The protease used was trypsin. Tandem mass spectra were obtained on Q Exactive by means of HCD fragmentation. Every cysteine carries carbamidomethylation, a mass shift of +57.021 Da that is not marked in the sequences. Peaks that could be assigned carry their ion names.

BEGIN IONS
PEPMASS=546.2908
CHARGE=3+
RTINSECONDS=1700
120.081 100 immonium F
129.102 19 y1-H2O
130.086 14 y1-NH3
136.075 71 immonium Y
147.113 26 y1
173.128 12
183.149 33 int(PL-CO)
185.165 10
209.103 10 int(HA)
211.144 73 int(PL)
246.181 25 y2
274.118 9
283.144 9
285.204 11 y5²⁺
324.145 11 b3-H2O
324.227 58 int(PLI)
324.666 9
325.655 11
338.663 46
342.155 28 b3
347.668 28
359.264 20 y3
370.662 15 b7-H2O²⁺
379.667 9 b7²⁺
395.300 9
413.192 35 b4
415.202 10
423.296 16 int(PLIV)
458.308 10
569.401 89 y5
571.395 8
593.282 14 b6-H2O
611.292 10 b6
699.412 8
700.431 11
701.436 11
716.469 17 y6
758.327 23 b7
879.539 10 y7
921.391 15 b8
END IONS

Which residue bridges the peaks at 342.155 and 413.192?
With a residue mass of 71.037, alanine (A) matches the gap of 71.037.

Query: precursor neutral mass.
The neutral mass is 1635.851 Da, from (m/z − 1.00728) × 3.

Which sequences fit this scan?
GFHAPTM[Oxidation]YFPLIVK (99%)

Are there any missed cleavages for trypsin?
No site was missed.